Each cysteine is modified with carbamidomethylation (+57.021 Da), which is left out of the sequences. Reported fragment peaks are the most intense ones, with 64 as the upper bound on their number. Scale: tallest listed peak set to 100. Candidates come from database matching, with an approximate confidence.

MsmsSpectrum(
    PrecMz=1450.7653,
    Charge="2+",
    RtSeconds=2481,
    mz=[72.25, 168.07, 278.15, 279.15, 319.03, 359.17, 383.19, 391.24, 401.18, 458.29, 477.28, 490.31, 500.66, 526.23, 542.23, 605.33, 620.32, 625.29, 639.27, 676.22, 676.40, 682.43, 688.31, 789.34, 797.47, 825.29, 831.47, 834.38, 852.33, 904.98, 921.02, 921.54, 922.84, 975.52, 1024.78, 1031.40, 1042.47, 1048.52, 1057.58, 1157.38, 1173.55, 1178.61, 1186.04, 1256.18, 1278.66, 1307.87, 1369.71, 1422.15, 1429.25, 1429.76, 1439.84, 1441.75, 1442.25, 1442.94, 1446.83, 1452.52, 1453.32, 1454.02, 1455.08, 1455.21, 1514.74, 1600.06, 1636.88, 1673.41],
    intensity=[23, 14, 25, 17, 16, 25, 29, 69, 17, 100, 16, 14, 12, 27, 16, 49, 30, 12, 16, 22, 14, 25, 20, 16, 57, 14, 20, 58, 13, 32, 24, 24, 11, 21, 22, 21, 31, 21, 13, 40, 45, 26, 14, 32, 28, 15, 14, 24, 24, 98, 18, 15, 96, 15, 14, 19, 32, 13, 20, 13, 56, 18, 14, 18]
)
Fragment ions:
278.15	y2+
359.17	b3+
391.24	y3+
490.31	y4+
542.23	b5-H2O+
605.33	y5+
688.31	b7+
904.98	b18-H2O++
921.02	y17++
975.52	y9+
1042.47	b11-H2O+
1057.58	y10-NH3+
1173.55	b12+
1441.75	precursor-H2O++
1442.25	precursor-NH3++
Shortlist:
#1 [Carbamyl]-LMANSAGSVADLVEVGIRVEGLADVIMK - very weak

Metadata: The proteins had been digested by trypsin. MS2 fragmentation method: CID.